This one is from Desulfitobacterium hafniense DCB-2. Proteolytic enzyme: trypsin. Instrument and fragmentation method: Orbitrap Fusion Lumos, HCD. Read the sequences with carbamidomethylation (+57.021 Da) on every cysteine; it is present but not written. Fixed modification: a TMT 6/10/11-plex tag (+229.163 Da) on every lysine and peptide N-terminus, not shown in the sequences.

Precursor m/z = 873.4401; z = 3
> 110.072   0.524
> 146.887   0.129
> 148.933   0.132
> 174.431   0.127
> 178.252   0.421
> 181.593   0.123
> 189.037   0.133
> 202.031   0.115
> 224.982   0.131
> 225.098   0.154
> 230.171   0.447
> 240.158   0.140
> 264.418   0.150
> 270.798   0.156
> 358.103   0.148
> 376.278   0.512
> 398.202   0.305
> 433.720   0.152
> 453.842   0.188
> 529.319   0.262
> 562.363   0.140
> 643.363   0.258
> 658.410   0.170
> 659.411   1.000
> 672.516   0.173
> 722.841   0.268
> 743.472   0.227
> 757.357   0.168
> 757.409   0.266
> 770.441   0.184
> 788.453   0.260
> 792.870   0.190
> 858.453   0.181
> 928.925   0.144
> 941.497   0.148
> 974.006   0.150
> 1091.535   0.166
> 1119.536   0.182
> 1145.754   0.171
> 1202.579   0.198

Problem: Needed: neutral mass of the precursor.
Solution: That works out to 2617.298 Da: (m/z − 1.00728) × 3.

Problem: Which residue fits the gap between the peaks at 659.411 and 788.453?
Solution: With a residue mass of 129.043, glutamate (E) matches the gap of 129.042.

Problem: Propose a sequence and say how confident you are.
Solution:
1. DLANNTTCTHSSAEVEPWK [almost certain, 99%]

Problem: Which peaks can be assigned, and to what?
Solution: immonium H 110.072 | HS internal 225.098 | intact tag 230.171 | y1 376.278 | b3 529.319 | y2 562.363 | b4 643.363 | y3 659.411 | b11 2+ 722.841 | b12-H2O 2+ 757.357 | b5 757.409 | y4-H2O 770.441 | y4 788.453 | b13-H2O 2+ 792.870 | b6 858.453 | b7-H2O 941.497 | a8 1091.535 | b8 1119.536 | b9-H2O 1202.579

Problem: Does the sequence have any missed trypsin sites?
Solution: Count: 0.

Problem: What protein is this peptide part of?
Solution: Glucose-1-phosphate cytidylyltransferase (Dhaf_4187, B8FTV2), residues 77 to 95.